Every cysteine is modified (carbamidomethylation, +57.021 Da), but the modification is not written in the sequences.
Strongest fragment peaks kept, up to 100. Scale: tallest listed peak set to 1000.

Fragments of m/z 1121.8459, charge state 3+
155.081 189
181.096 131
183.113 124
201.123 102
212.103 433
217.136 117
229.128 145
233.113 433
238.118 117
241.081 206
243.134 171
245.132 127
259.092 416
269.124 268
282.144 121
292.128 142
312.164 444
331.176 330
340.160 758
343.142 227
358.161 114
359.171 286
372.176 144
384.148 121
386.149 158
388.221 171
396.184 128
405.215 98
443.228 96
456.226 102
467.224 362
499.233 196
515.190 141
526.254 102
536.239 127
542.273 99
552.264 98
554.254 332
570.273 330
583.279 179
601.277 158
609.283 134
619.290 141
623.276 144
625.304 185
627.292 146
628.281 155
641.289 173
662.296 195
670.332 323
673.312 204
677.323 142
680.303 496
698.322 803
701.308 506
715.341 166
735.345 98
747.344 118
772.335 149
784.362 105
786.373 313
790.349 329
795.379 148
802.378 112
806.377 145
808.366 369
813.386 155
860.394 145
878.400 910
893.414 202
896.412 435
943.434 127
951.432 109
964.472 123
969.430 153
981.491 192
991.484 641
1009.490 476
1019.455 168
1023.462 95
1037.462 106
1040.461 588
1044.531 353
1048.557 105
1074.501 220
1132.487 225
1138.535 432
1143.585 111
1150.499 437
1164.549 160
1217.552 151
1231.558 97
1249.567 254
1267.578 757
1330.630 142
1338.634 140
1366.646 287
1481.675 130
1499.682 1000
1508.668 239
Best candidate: IEELTCGGM(+15.99)VEQVQEAFGETM(+15.99)TSVVSLCAR (prob. 60%)
Peak identities:
y10++: 570.273
y17++: 951.432
b2: 243.134
b3: 372.176
b8: 860.394
y2-NH3: 229.128
y16-H2O++: 878.400

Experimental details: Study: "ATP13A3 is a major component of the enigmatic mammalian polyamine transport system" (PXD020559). Organism: Cricetulus griseus. The sample: strain: CHO cells; material: cells; extract: membrane fraction. Peptides were produced with trypsin as the protease. Spectra from Q Exactive HF. The software merged each recognised isotope cluster into one peak at charge 1.